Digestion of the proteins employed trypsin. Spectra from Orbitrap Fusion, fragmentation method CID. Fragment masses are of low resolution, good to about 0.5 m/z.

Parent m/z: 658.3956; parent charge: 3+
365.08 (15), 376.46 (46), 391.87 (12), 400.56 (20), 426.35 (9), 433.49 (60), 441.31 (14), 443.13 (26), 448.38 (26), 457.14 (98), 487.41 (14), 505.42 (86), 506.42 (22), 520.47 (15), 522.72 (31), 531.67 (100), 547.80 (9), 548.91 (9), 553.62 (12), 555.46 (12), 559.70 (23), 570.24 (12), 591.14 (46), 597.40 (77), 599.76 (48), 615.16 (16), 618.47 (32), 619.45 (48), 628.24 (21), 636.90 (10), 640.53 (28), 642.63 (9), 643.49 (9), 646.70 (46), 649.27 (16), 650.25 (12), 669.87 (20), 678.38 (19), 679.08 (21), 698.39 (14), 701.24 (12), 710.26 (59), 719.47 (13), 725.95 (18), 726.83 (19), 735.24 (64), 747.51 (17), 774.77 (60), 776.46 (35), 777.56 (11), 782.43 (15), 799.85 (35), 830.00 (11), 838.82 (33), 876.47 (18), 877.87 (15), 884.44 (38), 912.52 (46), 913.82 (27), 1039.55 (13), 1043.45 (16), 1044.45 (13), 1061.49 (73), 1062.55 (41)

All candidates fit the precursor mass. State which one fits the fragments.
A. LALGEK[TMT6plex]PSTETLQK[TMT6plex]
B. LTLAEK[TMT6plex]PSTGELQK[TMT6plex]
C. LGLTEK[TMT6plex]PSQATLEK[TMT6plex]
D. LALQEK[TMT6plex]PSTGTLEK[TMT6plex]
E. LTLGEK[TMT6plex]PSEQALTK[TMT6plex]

Select D (LALQEK[TMT6plex]PSTGTLEK[TMT6plex]). The number of matched b and y ions is 6 for A, 5 for B, 8 for C, 21 for D and 2 for E.

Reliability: secure, 99%
Identified fragments: y1 (376.46), b4 (426.35), b6++ (457.14), y2-H2O (487.41), y2 or b7++ (505.42), y8++ (531.67), b8++ (548.91), b5 (555.46), y12+++ (597.40), b9++ (599.76), y3 (618.47), b10++ (628.24), b11++ (678.38), y9++ (710.26), y4 (719.47), b12++ (735.24), y10++ (774.77), y5 (776.46), y5 isotope (777.56), b13++ (799.85), y11++ (838.82), b6 (912.52), y8 (1061.49), y8 isotope (1062.55)